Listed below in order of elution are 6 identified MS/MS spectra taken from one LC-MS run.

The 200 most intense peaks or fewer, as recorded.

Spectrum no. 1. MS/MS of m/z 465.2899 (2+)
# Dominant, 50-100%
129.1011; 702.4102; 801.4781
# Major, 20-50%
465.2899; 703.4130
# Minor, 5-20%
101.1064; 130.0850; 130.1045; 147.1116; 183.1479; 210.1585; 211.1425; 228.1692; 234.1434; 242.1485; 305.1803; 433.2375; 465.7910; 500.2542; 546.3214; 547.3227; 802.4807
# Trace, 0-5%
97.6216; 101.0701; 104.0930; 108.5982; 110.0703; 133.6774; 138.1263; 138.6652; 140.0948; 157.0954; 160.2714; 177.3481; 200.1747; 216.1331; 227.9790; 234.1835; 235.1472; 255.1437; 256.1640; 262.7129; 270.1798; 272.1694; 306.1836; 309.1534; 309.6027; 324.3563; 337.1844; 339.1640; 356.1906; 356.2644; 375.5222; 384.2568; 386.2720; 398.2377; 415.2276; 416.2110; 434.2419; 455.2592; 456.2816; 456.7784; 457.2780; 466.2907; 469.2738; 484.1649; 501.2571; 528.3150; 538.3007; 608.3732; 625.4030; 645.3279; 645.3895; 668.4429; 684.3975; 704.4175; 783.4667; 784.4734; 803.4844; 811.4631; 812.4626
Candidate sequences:
1. KVGVLQASK | 0.99
Chemical formula: C41H76N12O12
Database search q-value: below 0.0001
Observed mass: 928.565 Da
Residues the ladder does not order: none
Peaks accounted for:
immonium Q	101.0701
a(1)	101.1064
y(1)-H2O	129.1011
y(1)-NH3	130.0850
y(1)-H2O 13C	130.1045
y(1)	147.1116
int VG	157.0954
a(2)	200.1747
b(2)-H2O	210.1585
b(2)-NH3	211.1425
y(2)-H2O	216.1331
b(2)	228.1692
y(2)	234.1434
y(2) 13C	235.1472
int LQ	242.1485
int VGV	256.1640
int GVL	270.1798
y(3)	305.1803
y(3) 13C	306.1836
a(4)	356.2644
b(4)	384.2568
int GVLQ	398.2377
y(4)-H2O	415.2276
y(4)-NH3	416.2110
y(4)	433.2375
y(4) 13C	434.2419
prec-H2O++	456.2816
prec-NH3++	456.7784
prec-NH3++ 13C	457.2780
prec++	465.2899
prec++ 13C	465.7910
prec++ 13C2	466.2907
y(5)-H2O	528.3150
y(5)	546.3214
y(5) 13C	547.3227
b(6)-NH3	608.3732
b(6)	625.4030
y(6)	645.3895
y(7)-H2O	684.3975
y(7)	702.4102
y(7) 13C	703.4130
y(7) 13C2	704.4175
b(8)	783.4667
b(8) 13C	784.4734
y(8)	801.4781
y(8) 13C	802.4807
y(8) 13C2	803.4844

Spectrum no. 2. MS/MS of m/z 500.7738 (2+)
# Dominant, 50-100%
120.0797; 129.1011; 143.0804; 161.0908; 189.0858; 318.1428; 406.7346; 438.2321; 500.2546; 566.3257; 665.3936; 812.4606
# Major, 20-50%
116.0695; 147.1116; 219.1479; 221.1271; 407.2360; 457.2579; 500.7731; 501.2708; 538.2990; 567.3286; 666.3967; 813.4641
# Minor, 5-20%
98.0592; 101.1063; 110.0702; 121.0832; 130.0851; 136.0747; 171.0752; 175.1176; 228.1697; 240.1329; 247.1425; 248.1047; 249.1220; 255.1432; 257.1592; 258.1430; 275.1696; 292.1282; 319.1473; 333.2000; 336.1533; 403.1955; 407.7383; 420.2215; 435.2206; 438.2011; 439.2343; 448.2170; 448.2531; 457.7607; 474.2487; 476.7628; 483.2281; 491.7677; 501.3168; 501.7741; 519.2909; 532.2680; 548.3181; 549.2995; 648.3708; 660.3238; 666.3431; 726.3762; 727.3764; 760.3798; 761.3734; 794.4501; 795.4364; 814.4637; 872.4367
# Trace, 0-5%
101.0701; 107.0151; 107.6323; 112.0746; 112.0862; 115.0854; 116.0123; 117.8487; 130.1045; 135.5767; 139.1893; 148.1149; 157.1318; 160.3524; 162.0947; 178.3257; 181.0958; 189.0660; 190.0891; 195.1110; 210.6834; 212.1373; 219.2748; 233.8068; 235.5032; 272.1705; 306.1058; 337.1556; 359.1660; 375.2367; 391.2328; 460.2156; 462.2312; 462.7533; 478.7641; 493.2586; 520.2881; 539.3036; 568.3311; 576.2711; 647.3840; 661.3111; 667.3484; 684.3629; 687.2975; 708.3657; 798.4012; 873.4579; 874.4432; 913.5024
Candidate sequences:
1. STFVKYQK | 0.99
Chemical formula: C47H73N11O13
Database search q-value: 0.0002
Observed mass: 999.533 Da
Residues the ladder does not order: none
Peaks accounted for:
immonium Q	101.0701
immonium K	101.1063
immonium F	120.0797
immonium F 13C	121.0832
y(1)-H2O	129.1011
y(1)-NH3	130.0851
y(1)-H2O 13C	130.1045
immonium Y	136.0747
y(1)	147.1116
y(1) 13C	148.1149
a(2)	161.0908
a(2) 13C	162.0947
b(2)-H2O	171.0752
b(2)	189.0858
b(2) 13C	190.0891
int FV-CO	219.1479
int TF-CO	221.1271
int VK	228.1697
int FV	247.1425
int TF	249.1220
y(2)-H2O	257.1592
y(2)-NH3	258.1430
y(2)	275.1696
int YQ	292.1282
b(3)-H2O	318.1428
b(3)-H2O 13C	319.1473
y(5)++	333.2000
b(3)	336.1533
b(3) 13C	337.1556
int FVK	375.2367
int VKY	391.2328
y(6)++	406.7346
y(6)++ 13C	407.2360
y(6)++ 13C2	407.7383
y(3)-H2O	420.2215
b(4)	435.2206
y(3)	438.2321
y(3) 13C	439.2343
y(7)-H2O++	448.2531
y(7)++	457.2579
y(7)++ 13C	457.7607
prec-H2O++	491.7677
prec++	500.7731
prec++ 13C	501.2708
prec++ 13C2	501.7741
int VKYQ	519.2909
int FVKY	538.2990
int FVKY 13C	539.3036
y(4)-H2O	548.3181
y(4)-NH3	549.2995
y(4)	566.3257
y(4) 13C	567.3286
y(4) 13C2	568.3311
y(5)-NH3	648.3708
y(5)	665.3936
y(5) 13C	666.3967
b(6)-H2O	708.3657
b(6)	726.3762
b(6) 13C	727.3764
y(6)-NH3	795.4364
y(6)	812.4606
y(6) 13C	813.4641
y(6) 13C2	814.4637
y(7)	913.5024
Probably mixed in: KIVEVEER/2 at m/z 501.28, with y(1) 175.1176, y(4) 532.2680, y(5) 661.3111, y(6) 760.3798, y(7) 873.4579

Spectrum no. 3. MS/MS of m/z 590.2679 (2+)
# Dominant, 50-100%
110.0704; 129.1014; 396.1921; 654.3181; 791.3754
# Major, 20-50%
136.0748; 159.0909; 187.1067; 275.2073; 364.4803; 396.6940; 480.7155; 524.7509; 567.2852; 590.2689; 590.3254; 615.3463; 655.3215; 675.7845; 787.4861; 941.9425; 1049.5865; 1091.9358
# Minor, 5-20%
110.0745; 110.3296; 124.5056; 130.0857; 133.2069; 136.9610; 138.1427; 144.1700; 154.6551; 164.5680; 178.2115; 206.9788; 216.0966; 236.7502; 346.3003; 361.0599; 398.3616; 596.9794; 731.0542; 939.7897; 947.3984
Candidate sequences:
1. MAWHSAGTYR | 0.90
Chemical formula: C52H74N16O14S
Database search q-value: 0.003
Observed mass: 1178.521 Da
Residues the ladder does not order: A2-W3, A6-R10
Peaks accounted for:
immonium H	110.0704
immonium Y	136.0748
immonium W	159.0909
int SAG	216.0966
y(7)++	396.1921
y(7)++ 13C	396.6940
y(8)-NH3++	480.7155
y(9)++	524.7509
y(5)	567.2852
prec++	590.2689
y(6)	654.3181
y(6) 13C	655.3215
y(7)	791.3754

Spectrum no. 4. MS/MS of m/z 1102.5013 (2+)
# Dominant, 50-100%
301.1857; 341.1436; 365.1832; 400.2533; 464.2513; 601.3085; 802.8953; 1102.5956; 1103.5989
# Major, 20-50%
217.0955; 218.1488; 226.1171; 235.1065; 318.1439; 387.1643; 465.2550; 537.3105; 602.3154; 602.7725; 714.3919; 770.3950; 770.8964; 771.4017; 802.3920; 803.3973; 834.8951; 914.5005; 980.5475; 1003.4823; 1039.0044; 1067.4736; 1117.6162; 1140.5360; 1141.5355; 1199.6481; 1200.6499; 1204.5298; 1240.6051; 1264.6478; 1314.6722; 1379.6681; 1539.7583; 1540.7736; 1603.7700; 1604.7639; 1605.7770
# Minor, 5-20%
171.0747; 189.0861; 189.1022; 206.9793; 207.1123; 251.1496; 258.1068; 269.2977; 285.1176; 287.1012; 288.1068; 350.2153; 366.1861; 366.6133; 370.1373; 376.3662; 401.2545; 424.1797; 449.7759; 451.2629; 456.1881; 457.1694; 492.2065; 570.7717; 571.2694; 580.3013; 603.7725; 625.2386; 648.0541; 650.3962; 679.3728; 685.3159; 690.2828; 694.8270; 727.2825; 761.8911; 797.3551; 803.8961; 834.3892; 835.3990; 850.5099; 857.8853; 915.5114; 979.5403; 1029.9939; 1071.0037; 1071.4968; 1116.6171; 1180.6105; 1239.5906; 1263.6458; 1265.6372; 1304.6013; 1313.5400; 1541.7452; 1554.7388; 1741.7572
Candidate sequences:
1. FSTSNPQDM[Oxidation]HESILHVM[Oxidation]AK | 0.99
Chemical formula: C93H146N26O32S2
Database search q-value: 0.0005
Observed mass: 2202.988 Da
Residues the ladder does not order: F1-S2, T3-N5, P6-M9, H10-E11, S12-I13, A18-K19
Peaks accounted for:
a(2)	207.1123
b(2)-H2O	217.0955
y(2)	218.1488
b(2)	235.1065
y(3)-CH4SO	301.1857
b(3)-H2O	318.1439
int PQD	341.1436
int LHV	350.2153
y(3)	365.1832
y(3) 13C	366.1861
y(4)-CH4SO	400.2533
y(4)-CH4SO 13C	401.2545
int SILH	451.2629
y(4)	464.2513
y(4) 13C	465.2550
y(5)-CH4SO	537.3105
y(5)	601.3085
y(5) 13C	602.3154
int PQDM[Oxidation]H	625.2386
y(6)-CH4SO	650.3962
y(6)	714.3919
y(14)-CH4SO++	802.3920
y(14)-CH4SO++ 13C	802.8953
y(14)-CH4SO++ 13C2	803.3973
y(14)-CH4SO++ 13C3	803.8961
y(14)++	834.3892
y(14)++ 13C	834.8951
y(14)++ 13C2	835.3990
y(8)-CH4SO	850.5099
y(8)	914.5005
y(8) 13C	915.5114
y(10)-CH4SO	1116.6171
y(10)-CH4SO 13C	1117.6162
y(10)	1180.6105
y(11)-CH4SO	1263.6458
y(11)-CH4SO 13C	1264.6478
b(12)-CH4SO	1313.5400
y(14)-CH4SO	1603.7700
y(14)-CH4SO 13C	1604.7639
y(14)-CH4SO 13C2	1605.7770

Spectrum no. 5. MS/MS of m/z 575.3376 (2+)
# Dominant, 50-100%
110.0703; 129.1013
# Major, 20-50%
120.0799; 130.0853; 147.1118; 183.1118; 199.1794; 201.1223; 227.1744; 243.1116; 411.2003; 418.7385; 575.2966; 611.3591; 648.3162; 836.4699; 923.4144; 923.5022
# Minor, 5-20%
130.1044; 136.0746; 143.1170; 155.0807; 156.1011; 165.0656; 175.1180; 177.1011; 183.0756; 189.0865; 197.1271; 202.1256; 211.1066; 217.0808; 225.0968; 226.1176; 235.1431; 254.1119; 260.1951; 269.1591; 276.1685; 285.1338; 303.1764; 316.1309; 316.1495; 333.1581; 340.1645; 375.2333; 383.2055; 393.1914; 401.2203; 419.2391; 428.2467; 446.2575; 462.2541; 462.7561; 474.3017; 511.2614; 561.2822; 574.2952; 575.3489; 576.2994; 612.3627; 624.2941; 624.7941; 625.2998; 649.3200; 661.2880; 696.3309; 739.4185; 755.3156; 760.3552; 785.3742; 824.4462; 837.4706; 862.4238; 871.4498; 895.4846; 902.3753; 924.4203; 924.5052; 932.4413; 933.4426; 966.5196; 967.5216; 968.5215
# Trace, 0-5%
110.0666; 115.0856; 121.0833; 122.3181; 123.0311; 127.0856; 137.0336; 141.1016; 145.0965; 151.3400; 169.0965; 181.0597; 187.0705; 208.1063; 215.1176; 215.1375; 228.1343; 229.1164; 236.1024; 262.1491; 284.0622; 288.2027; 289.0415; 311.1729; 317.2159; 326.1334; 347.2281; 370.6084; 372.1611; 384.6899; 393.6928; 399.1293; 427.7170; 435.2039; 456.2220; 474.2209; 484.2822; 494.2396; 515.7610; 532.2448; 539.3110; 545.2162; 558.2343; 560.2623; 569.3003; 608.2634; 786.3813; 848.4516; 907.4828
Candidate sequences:
1. LLSPQHVLSR | 0.99
Chemical formula: C51H88N16O14
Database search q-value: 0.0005
Observed mass: 1148.661 Da
Residues the ladder does not order: none
Peaks accounted for:
immonium H	110.0703
y(1)	175.1180
a(2)	199.1794
b(2)	227.1744
y(2)	262.1491
y(3)	375.2333
y(7)++	418.7385
y(7)++ 13C	419.2391
y(8)++	462.2541
y(8)++ 13C	462.7561
y(4)	474.3017
b(5)	539.3110
y(5)	611.3591
y(5) 13C	612.3627
y(6)	739.4185
y(7)	836.4699
y(7) 13C	837.4706
y(8)	923.5022
y(8) 13C	924.5052
Probably mixed in: EVDDKGEFKSEVFHSDEGLK/4 at m/z 574.52, with y(1) 147.1118, b(2) 229.1164, y(2) 260.1951, y(3) 317.2159, y(4) 446.2575, y(5) 561.2822, y(6) 648.3162, y(7) 785.3742, y(8) 932.4413

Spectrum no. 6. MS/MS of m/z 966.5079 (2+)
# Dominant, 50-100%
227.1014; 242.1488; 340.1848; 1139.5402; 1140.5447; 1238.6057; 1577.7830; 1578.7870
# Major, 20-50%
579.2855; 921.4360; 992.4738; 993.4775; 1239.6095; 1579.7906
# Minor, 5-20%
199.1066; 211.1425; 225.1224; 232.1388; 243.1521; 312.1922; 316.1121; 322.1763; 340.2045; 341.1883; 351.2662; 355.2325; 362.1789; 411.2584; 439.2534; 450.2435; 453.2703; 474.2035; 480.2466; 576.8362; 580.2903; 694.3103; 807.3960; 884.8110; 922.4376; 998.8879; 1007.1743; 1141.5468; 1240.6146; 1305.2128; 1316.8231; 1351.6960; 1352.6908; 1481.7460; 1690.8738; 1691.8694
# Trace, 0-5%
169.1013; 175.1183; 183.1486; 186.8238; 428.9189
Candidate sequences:
1. LQLPELVFANLDEAFGR | 0.99
Chemical formula: C89H138N22O26
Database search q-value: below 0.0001
Observed mass: 1931.001 Da
Residues the ladder does not order: L1-Q2, P4-E5, A14-F15
Peaks accounted for:
y(1)	175.1183
int LP-CO	183.1486
int PE-CO	199.1066
int LP	211.1425
b(2)-NH3	225.1224
int PE	227.1014
y(2)	232.1388
b(2)	242.1488
b(2) 13C	243.1521
int DEA	316.1121
int LPE-H2O	322.1763
int LPE	340.1848
int LPE 13C	341.1883
b(3)	355.2325
y(3)-NH3	362.1789
int PELV	439.2534
y(4)	450.2435
int LPEL	453.2703
y(5)	579.2855
y(5) 13C	580.2903
y(6)	694.3103
y(7)	807.3960
y(8)	921.4360
y(8) 13C	922.4376
y(9)	992.4738
y(9) 13C	993.4775
y(10)	1139.5402
y(10) 13C	1140.5447
y(10) 13C2	1141.5468
y(11)	1238.6057
y(11) 13C	1239.6095
y(11) 13C2	1240.6146
y(12)	1351.6960
y(12) 13C	1352.6908
y(14)	1577.7830
y(14) 13C	1578.7870
y(14) 13C2	1579.7906
y(15)	1690.8738
y(15) 13C	1691.8694

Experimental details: Source species: Flavobacterium johnsoniae UW101. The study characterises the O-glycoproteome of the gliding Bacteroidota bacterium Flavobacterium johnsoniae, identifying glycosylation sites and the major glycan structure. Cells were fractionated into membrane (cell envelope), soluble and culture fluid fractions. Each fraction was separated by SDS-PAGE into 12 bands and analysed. Sample details: strain: UW101; material: soluble fraction; extract: SDS-PAGE gel bands, trypsin digest. The proteins had been digested by trypsin. Spectra from Orbitrap Fusion Lumos.